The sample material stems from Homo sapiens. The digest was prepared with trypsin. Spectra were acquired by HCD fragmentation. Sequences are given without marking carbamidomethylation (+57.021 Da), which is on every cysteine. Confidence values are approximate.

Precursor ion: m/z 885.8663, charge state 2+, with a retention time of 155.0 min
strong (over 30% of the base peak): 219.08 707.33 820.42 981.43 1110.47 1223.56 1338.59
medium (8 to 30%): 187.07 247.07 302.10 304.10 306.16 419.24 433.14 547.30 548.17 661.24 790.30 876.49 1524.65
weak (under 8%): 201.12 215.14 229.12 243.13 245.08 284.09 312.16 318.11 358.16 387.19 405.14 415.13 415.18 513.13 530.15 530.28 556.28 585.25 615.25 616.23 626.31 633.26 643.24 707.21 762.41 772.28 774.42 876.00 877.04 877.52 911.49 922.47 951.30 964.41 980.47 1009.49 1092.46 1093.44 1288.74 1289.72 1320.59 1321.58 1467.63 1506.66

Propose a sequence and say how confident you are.
DMGEDLECLCQ[+0.9840]IMR, 0.99

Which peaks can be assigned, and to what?
| m/z | ion |
|---|---|
| 306.16 | y2 |
| 419.24 | y3 |
| 981.43 | y7 |
| 1110.47 | y8 |
| 1223.56 | y9 |
| 1338.59 | y10 |
| 1467.63 | y11 |
| 1524.65 | y12 |
| 247.07 | b2 |
| 304.10 | b3 |
| 433.14 | b4 |
| 548.17 | b5 |
| 661.24 | b6 |
| 790.30 | b7 |
| 964.41 | y7-NH3 |
| 1092.46 | y8-H2O |
| 1093.44 | y8-NH3 |
| 415.13 | b4-H2O |
| 643.24 | b6-H2O |
| 772.28 | b7-H2O |
| 219.08 | a2 |
| 405.14 | a4 |
| 187.07 | int. GE |
| 201.12 | int. DL-CO |
| 215.14 | int. LE-CO |
| 229.12 | int. DL |
| 243.13 | int. LE |
| 245.08 | int. ED |
| 284.09 | int. GED-H2O |
| 302.10 | int. GED |
| 318.11 | int. MGE |
| 358.16 | int. EDL |
| 415.18 | int. GEDL |